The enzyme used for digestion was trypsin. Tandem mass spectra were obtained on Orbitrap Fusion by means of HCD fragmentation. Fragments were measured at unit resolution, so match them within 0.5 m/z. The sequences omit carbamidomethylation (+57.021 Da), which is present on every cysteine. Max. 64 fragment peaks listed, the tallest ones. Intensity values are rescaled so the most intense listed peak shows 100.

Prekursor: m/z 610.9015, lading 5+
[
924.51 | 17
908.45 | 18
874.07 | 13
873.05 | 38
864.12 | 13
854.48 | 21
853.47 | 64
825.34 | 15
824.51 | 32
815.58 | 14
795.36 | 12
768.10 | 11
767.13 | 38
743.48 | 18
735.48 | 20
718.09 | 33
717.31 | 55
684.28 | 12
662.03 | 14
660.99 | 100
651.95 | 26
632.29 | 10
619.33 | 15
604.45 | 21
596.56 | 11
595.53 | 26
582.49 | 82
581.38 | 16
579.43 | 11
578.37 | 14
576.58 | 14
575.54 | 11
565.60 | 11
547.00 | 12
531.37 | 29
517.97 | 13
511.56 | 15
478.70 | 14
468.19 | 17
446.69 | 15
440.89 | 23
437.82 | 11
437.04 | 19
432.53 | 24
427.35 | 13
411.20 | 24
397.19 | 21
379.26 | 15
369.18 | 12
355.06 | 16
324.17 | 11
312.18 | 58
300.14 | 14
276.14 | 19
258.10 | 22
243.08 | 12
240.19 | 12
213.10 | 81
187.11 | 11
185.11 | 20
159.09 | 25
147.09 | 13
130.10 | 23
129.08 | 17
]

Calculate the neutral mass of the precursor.
The calculation (m/z − 1.00728) × 5 returns 3049.471 Da.

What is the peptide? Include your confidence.
DGLWHWLNQGVPDVIGSDHAPHTLEEK
Posterior probability: 0.99

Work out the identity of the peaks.
- y1, 147.09
- y2, 276.14
- y5, 619.33
- y7, 853.47
- y7^2, 427.35
- y8, 924.51
- y12^2, 660.99
- y13^2, 717.31
- y14^2, 767.13
- y15^2, 824.51
- y16^2, 873.05
- y16^3, 582.49
- b6, 795.36
- b7, 908.45
- b10^2, 604.45
- y1-18, 129.08
- a3 or y2-18, 258.10
- immonium W, 159.09
- y7 13C, 854.48